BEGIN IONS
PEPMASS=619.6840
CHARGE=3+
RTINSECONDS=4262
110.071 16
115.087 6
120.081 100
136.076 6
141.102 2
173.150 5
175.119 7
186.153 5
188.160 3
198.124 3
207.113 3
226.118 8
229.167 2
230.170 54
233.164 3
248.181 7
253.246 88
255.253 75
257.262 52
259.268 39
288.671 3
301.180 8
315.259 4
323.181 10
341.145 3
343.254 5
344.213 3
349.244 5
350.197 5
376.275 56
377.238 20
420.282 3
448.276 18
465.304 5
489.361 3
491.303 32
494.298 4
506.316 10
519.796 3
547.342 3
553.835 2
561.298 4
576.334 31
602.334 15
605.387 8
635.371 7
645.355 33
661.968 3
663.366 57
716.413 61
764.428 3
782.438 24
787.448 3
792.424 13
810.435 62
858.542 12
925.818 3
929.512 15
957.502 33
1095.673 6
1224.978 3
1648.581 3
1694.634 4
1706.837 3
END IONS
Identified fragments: 376.275 = y1 +K[+229.1629]; 491.303 = y2 +D; 716.413 = y4 +PQ; 787.448 = y5 +A; 377.238 = b1 +[+229.1629]-F; 448.276 = b2 +A; 576.334 = b3 +Q; 663.366 = b4 +S; 810.435 = b5 +F; 957.502 = b6 +F; 602.334 = y3-NH3; 301.180 = y3-H2O(2+); 350.197 = y4-NH3(2+); 645.355 = b4-H2O; 792.424 = b5-H2O; 349.244 = a1; 420.282 = a2; 635.371 = a4; 782.438 = a5; 929.512 = a6; 198.124 = internal PQ-CO; 226.118 = internal PQ; 341.145 = internal PQD; 120.081 = imm F; 230.170 = cleaved tag
Proposed peptides:
#1 [+229.1629]-FAQSFFLAPQDK[+229.1629] (confidence 99%)
Modifications: a TMT 6/10/11-plex tag on the N-terminus and a TMT 6/10/11-plex tag on K12
Chemical formula: C83[13C]8H135N17[15N]2O22
Precursor error: +3.4 ppm
Share of listed intensity explained: 61%
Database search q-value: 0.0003
Source protein: Uncharacterized protein (KIW84_073440, A0A9D4VQ33)
Position in protein: 109-120
Protein's organism: Pisum sativum
Measured neutral mass: 1856.030 Da
Order not fixed by the main ion series: P9-Q10

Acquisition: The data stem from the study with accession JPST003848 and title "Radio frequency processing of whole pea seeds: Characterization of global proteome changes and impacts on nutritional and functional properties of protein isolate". Taxon: Lathyrus oleraceus subsp. oleraceus. Protein digestion was performed with trypsin. The experiment used Q Exactive as its mass spectrometer.